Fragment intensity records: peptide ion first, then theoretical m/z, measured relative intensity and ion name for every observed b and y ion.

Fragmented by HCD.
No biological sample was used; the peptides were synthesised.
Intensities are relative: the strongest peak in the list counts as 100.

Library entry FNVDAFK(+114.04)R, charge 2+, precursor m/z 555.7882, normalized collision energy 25
175.119  7 = y1
262.119  93 = b2
361.187  18 = b3
417.257  9 = y2
425.233  12 = y6++
476.214  8 = b4
482.254  13 = y7++
564.325  25 = y3
635.362  33 = y4
694.320  2 = b6
750.389  100 = y5
849.458  80 = y6
936.457  4 = b7
963.501  11 = y7

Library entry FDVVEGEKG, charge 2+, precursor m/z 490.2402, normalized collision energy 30
204.134  31 = y2
263.103  100 = b2
309.658  2 = y6++
333.177  5 = y3
359.193  2 = y7++
362.171  40 = b3
390.198  36 = y4
461.239  3 = b4
519.241  65 = y5
618.309  86 = y6
717.378  78 = y7
832.405  59 = y8

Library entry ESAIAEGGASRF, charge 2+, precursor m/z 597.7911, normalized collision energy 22
166.086  3 = y1
217.082  3 = b2
288.119  24 = b3
322.187  3 = y2
397.693  2 = y8++
401.203  19 = b4
409.219  8 = y3
454.235  23 = y9++
472.240  10 = b5
480.257  5 = y4
489.754  5 = y10++
515.252  10 = b11++
537.278  12 = y5
594.299  62 = y6
601.283  9 = b6
658.304  2 = b7
715.326  1 = b8
723.342  52 = y7
786.363  2 = b9
794.379  100 = y8
907.463  16 = y9
978.500  7 = y10
1029.496  1 = b11

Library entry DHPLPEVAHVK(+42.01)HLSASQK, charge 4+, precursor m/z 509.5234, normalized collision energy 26
147.113  7 = y1
253.093  90 = b2
317.182  4 = y6++
362.203  5 = y3
392.888  3 = y10+++
416.567  5 = y11+++
433.241  5 = y4
449.589  4 = y12+++
463.230  6 = b4
468.246  8 = b12+++
470.764  4 = y8++
498.749  1 = b9++
505.940  4 = b13+++
520.273  25 = y5
524.955  42 = y14+++
534.951  3 = b14+++
562.649  5 = y15+++
587.641  2 = b16+++
588.828  12 = y10++
595.000  43 = y16+++
624.346  13 = y11++
630.327  2 = b17+++
633.357  10 = y6
673.881  7 = y12++
689.325  9 = b6
701.865  14 = b12++
738.402  4 = y13++
770.416  4 = y7
786.928  100 = y14++
843.470  4 = y15++
859.431  3 = b8
940.521  3 = y8

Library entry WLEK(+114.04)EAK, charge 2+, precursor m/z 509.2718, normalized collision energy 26
147.113  9 = y1
218.150  13 = y2
300.171  21 = b2
347.193  6 = y3
416.232  2 = y6++
429.213  3 = b3
589.330  16 = y4
671.351  2 = b4
718.373  100 = y5
800.394  7 = b5
831.457  45 = y6
871.431  4 = b6

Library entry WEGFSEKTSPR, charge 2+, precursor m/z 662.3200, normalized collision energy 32
175.119  5 = y1
272.172  10 = y2
316.129  26 = b2
359.204  15 = y3
373.151  18 = b3
402.714  8 = y7++
460.251  28 = y4
476.248  6 = y8++
504.759  57 = y9++
520.219  1 = b4
569.280  31 = y10++
588.346  24 = y5
717.389  15 = y6
804.421  49 = y7
951.489  14 = y8
965.436  1 = b8
1008.511  100 = y9
1137.553  29 = y10

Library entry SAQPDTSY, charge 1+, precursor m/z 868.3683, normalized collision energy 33
159.076  10 = b2
182.081  4 = y1
269.113  8 = y2
287.135  9 = b3
370.161  12 = y3
485.188  5 = y4
582.241  100 = y5
600.262  5 = b6
687.294  3 = b7
710.299  2 = y6